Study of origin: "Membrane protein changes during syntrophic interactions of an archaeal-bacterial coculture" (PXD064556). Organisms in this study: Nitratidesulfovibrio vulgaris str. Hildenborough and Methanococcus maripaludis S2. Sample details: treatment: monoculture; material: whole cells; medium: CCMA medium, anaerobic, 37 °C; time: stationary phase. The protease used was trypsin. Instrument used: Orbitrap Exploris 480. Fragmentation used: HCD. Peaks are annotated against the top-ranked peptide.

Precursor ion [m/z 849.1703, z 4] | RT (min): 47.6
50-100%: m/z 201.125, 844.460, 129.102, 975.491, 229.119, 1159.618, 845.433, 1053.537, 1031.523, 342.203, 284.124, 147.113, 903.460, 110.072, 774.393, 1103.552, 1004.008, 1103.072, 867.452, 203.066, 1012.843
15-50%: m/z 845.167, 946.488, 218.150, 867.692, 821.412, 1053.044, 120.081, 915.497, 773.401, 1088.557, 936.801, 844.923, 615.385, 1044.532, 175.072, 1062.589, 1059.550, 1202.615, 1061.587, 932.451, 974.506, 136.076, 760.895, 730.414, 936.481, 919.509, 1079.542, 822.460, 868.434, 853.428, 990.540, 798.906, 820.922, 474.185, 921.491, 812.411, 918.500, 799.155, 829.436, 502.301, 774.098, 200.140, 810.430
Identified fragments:
  147.113 y1
  218.150 y2
  502.301 y5
  615.385 y6
  730.414 y7
  844.460 y8
  975.491 y9
  1088.557 y10
  1202.615 y11
  822.460 y15++
  915.497 y16++
  903.460 y23+++
  936.481 y24+++
  1031.523 y27+++
  203.066 b2
  474.185 b5
  129.102 y1-H2O
  200.140 y2-H2O
  201.125 y2-NH3
  284.124 b3-H2O
  175.072 a2
  844.923 parent-NH3++++
  110.072 immonium H
  845.167 parent-NH3++++ 13C
Candidate peptides:
- DSVGDIVHSWDSEHWLSKINLMNDLGNLAK (confidence 0.50)
- DSVGDIVHSWDSEHWISKINLMNDLGNLAK (confidence 0.50)
These differ only by I and L, which have the same mass.